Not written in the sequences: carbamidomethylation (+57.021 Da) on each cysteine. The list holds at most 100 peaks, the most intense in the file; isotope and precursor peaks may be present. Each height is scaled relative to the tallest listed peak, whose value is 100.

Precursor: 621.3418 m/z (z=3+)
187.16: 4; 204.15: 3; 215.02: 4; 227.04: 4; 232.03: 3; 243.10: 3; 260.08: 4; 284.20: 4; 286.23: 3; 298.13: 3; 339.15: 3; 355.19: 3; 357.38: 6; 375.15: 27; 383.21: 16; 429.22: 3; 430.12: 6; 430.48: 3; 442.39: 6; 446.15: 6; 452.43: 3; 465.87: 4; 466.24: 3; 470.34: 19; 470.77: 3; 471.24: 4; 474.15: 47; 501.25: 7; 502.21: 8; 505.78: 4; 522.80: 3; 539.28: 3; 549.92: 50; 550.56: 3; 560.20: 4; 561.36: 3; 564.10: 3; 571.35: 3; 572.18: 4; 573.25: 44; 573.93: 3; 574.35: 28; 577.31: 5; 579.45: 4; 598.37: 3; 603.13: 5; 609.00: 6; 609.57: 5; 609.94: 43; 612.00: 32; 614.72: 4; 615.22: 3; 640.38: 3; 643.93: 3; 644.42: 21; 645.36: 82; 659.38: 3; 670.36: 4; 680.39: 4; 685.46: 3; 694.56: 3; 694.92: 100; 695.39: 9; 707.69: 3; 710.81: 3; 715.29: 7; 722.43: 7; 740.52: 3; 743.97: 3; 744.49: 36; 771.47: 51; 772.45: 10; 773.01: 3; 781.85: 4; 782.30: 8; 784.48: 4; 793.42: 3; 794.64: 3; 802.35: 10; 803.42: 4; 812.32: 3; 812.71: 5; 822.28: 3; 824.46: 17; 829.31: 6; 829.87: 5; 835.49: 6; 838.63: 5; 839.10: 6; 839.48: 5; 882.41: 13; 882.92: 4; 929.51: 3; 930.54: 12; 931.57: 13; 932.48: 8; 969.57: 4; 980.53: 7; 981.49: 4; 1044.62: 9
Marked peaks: 284.20 [y2 +HK], 355.19 [y3 +A], 640.38 [y6 +LTA], 383.21 [y11(3+)], 609.94 [y12(2+) +A], 645.36 [y13(2+) +A], 694.92 [y14(2+) +V], 744.49 [y15(2+) +V], 824.46 [y16(2+) +C], 549.92 [y16(3+)], 215.02 [b2 +DV], 375.15 [b3 +C], 474.15 [b4 +V], 573.25 [b5 +V], 644.42 [b6 +A], 715.29 [b7 +A], 812.32 [b8 +P], 612.00 [b12(2+)], 931.57 [y9-H2O], 932.48 [y9-H2O+i]
Proposed sequence: DVCVVAAPTPLVLTAAHK - 0.99
Molecular formula: C83H140N22O24S; Calculated monoisotopic mass: 1861.0132 Da; Mass error: -5.1 ppm; Explained intensity: 56%; Cleavages seen: 10 of 17; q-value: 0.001; Protein match: Sey1/RHD3-like three-helix bundle domain-containing protein (AB1Y20_020483, A0AB34JUQ3); Protein positions: 64-81; Species: Prymnesium parvum; Measured neutral mass: 1861.004 Da; Order not fixed by the main ion series: D1-V2, T9-V12, L13-A15, H17-K18

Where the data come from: organism=Prymnesium parvum. Recorded for this sample: strain: 12B1; material: lyophilized cell pellet; extract: tryptic peptides (urea/SDS lysate). Peptides were generated by digestion with trypsin. Spectra were recorded on Orbitrap Fusion using CID fragmentation. Fragment m/z values are accurate only to about 0.5.